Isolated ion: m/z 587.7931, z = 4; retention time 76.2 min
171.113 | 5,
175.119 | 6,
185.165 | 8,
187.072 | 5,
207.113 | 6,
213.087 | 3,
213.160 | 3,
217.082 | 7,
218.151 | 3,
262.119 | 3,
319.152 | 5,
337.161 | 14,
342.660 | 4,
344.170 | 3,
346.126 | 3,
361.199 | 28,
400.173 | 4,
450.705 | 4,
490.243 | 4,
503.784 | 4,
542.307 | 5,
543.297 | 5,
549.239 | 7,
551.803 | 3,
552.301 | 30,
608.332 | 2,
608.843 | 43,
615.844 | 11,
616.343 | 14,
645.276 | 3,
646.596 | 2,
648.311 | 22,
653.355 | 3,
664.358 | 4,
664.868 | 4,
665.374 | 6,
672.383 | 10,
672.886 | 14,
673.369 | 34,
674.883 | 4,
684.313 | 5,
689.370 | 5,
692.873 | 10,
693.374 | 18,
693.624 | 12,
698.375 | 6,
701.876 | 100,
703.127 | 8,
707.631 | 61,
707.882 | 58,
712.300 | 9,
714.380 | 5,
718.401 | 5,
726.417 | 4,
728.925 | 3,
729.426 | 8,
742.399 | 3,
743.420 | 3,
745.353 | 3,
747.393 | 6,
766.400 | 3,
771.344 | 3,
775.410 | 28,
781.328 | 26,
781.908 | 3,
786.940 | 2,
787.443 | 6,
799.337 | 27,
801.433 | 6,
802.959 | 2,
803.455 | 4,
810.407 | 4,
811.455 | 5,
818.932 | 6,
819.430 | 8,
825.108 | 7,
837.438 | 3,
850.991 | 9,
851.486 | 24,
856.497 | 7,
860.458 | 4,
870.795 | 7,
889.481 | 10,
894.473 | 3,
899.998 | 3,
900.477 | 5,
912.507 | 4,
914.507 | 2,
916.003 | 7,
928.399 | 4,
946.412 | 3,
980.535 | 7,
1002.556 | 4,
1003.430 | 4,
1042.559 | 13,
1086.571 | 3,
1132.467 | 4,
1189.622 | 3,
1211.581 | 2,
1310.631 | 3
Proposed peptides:
* AQHPDYSFGELSRLVGTEWR (firm, 99%)
Elemental formula: C105H154N30O32
Monoisotopic mass: 2347.1345 Da
Mass error: +3.7 ppm
Share of listed intensity explained: 52%
Bond coverage: 13 of 19
Protein: Protein polybromo-1 (PBRM1, Q86U86)
Position in protein: 1399-1418
Observed mass: 2347.143 Da
Stretches of unproven order: A1-H3, P4-D5, S12-R13, L14-V15, G16-T17
Assigned peaks: {"y1": 175.119, "y2": 361.199, "y3": 490.243, "y5": 648.311, "y7": 860.458, "y9++": 552.301, "y10++": 608.843, "y11++": 673.369, "y12++": 701.876, "y13++": 775.410, "y14++": 818.932, "b3": 337.161, "b5": 549.239, "b6": 712.300, "b7": 799.337, "b7++": 400.173, "b8": 946.412, "b9": 1003.430, "b10": 1132.467, "y2-NH3": 344.170, "y9-NH3": 1086.571, "y9-H2O++": 543.297, "y11-H2O++": 664.358, "y12-H2O++": 692.873, "y12-NH3++": 693.374, "y13-H2O++": 766.400, "y14-NH3++": 810.407, "b3-H2O": 319.152, "b7-H2O": 781.328, "b8-H2O": 928.399, "a6": 684.313, "a7": 771.344, "int. LV-CO": 185.165, "int. GE": 187.072, "int. PD": 213.087, "int. LV": 213.160, "y14++ M+1": 819.430}

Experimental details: Sample from Homo sapiens. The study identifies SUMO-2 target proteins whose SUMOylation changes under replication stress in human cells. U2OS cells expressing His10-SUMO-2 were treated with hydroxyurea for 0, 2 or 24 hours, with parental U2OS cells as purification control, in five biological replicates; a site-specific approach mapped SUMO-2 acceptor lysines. The sample: strain: U2OS; treatment: untreated; time: 0 h; extract: His10-SUMO-2 conjugate purification (denaturing). Digestion enzyme: trypsin. Fragmentation method: HCD.